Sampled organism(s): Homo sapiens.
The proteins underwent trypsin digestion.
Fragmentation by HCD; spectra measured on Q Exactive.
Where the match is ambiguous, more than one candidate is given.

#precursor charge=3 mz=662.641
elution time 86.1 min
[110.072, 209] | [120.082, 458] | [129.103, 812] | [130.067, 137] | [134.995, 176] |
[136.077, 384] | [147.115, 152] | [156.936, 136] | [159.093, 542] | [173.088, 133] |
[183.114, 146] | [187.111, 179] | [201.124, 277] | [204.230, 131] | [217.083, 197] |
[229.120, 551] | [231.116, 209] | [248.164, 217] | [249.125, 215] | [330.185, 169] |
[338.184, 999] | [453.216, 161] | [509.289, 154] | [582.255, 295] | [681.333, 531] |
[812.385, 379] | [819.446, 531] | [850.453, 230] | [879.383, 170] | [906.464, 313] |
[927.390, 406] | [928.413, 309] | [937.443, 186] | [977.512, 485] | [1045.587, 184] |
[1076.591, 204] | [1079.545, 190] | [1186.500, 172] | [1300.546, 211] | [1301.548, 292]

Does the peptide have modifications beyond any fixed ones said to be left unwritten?
None to report.

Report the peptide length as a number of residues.
16 amino acid residues.

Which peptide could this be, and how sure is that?
LDSELKNMQDMVEDYR [99%]

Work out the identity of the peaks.
  338.184 y2 +YR
  453.216 y3 +D
  582.255 y4 +E
  681.333 y5 +V
  927.390 y7 +DM
  1186.500 y9 +MQ
  1300.546 y10 +N
  229.120 b2 +LD
  928.413 y15-NH3++
  201.124 a2
  136.077 imm(Y)
  1301.548 y10 13C

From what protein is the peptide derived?
Keratin, type II cytoskeletal 1 (KRT1, P04264), residues 252 to 267.

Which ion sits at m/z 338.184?
The m/z 338.184 peak is y2, meaning the last 2 residues (YR), charge 1+.

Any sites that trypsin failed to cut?
Missed after K6; count 1.